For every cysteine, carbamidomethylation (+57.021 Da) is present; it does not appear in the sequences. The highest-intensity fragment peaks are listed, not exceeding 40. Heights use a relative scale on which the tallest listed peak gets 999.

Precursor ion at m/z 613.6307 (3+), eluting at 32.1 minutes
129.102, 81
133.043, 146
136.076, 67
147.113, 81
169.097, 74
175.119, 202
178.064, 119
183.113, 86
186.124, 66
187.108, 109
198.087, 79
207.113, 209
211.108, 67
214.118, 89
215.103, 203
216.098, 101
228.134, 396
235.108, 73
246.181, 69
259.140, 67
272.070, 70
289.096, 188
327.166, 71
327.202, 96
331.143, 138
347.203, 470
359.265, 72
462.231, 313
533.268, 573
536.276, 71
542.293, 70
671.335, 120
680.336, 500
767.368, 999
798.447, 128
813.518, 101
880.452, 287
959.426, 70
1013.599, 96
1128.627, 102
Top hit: INVNTECQLSFADATR
Match confidence: 0.99
Other candidates: none
Molecular formula: C76H123N23O28S; Monoisotopic mass: 1837.8629 Da; Precursor error: +4.0 ppm; Share of listed intensity explained: 75%; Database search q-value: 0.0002; Organism: Roseburia intestinalis; Measured neutral mass: 1837.870 Da; Order not shown by the fragments: I1-N2, N4-T5, C7-Q8, A14-T15
Interpreted peaks:
m/z 175.119: y1 +R
m/z 347.203: y3 +AT
m/z 462.231: y4 +D
m/z 533.268: y5 +A
m/z 680.336: y6 +F
m/z 767.368: y7 +S
m/z 880.452: y8 +L
m/z 228.134: b2 +IN
m/z 327.202: b3 +V
m/z 542.293: b5 +NT
m/z 671.335: b6 +E
m/z 959.426: b8 +CQ
m/z 259.140: y2-NH3
m/z 211.108: b2-NH3
m/z 186.124: internal-NV-CO
m/z 198.087: internal-NT-H2O
m/z 207.113: internal-SF-CO
m/z 214.118: internal-NV
m/z 216.098: internal-NT
m/z 235.108: internal-SF
m/z 289.096: internal-CQ
m/z 133.043: immonium C(cam)
Looks chimeric with: VDAENNLLLVK [z=2] - y1 147.113, b2 215.103, y2 246.181, y3 359.265, y7 813.518, y9 1013.599, y10 1128.627

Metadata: The sample material stems from Roseburia intestinalis L1-82. The peptides result from digestion with trypsin. How were the spectra acquired? On Q Exactive, using HCD.